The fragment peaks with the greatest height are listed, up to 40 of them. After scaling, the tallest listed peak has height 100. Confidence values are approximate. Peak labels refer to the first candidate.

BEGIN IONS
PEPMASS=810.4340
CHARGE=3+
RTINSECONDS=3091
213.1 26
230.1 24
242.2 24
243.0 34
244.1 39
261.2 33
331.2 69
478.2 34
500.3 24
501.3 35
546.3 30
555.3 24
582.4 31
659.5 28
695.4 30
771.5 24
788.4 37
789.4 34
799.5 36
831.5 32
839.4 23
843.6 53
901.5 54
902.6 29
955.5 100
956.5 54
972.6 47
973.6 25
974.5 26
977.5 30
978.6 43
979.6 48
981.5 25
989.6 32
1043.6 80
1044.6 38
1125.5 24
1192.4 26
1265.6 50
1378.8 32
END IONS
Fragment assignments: 244.1 [y2 +PK], 331.2 [y3 +S], 501.3 [y5 +GI], 659.5 [y7 +SA], 788.4 [y8 +E], 901.5 [y9 +I], 972.6 [y10 +A], 1043.6 [y11 +A], 500.3 [b5], 799.5 [b8 +ADI], 555.3 [y6-NH3], 1125.5 [y12-NH3], 771.5 [a8 or y8-NH3], 902.6 [y9 iso1], 973.6 [y10 iso1], 1044.6 [y11 iso1]
Match: LADSIADITTQASVAAIESAGISPK, 90%
Molecular formula: C104H177N27O39
Monoisotopic mass: 2428.2697 Da
Error: +4.3 ppm
Bonds covered: 10 of 24
Protein match: Propanoyl-CoA C-acyltransferase (Nmar_1631, A9A649)
Precursor neutral mass: 2428.280 Da
Residues whose order the peaks leave open: L1-I5, A6-I8, T9-V14, S19-A20, G21-I22, P24-K25

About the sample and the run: Taxonomy: Nitrosopumilus maritimus SCM1. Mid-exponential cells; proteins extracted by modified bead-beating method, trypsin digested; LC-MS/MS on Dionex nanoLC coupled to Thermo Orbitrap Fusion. Recorded for this sample: strain: SCM1; material: whole cells; medium: trace metal clean medium with 1 mM ammonia. The peptides come from proteins digested with trypsin. The data come from Orbitrap Fusion. Expect fragment mass errors of up to 0.5 m/z.